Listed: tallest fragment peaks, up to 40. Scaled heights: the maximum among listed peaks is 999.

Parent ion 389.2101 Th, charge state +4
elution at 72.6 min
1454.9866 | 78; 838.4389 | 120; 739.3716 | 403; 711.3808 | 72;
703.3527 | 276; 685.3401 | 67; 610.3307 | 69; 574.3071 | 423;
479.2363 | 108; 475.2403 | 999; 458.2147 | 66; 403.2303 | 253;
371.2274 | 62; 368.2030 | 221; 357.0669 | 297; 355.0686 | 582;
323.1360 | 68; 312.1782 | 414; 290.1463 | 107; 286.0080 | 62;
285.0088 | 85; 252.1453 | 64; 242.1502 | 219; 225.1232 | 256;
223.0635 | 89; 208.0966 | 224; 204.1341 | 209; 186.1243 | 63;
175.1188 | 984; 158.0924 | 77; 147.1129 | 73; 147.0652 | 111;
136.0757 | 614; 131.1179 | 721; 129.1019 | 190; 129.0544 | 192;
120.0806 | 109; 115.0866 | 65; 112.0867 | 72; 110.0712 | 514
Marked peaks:
  175.1188 y1
  312.1782 y2
  475.2403 y3
  574.3071 y4
  703.3527 y5
  242.1502 b2
  158.0924 y1-NH3
  458.2147 y3-NH3
  685.3401 y5-H2O
  225.1232 b2-NH3
  368.2030 internal-PNR
  610.3307 internal-PNRIE
  739.3716 internal-PNRIEE
  110.0712 imm H
  112.0867 imm R-NH3
  136.0757 imm Y
Proposed sequence: IQPNRIEEVYHR (almost certain)
Modifications: none; Molecular formula: C68H108N22O20; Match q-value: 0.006; Protein match: Ribonuclease Y (rny, O25455); Residues: 285-296; Precursor neutral mass: 1552.811 Da; Residues the ladder does not order: I1-Q2, P3-E7

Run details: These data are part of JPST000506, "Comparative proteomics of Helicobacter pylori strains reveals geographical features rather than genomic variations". Conditions of this sample: organism: Helicobacter pylori. The peptides result from digestion with trypsin.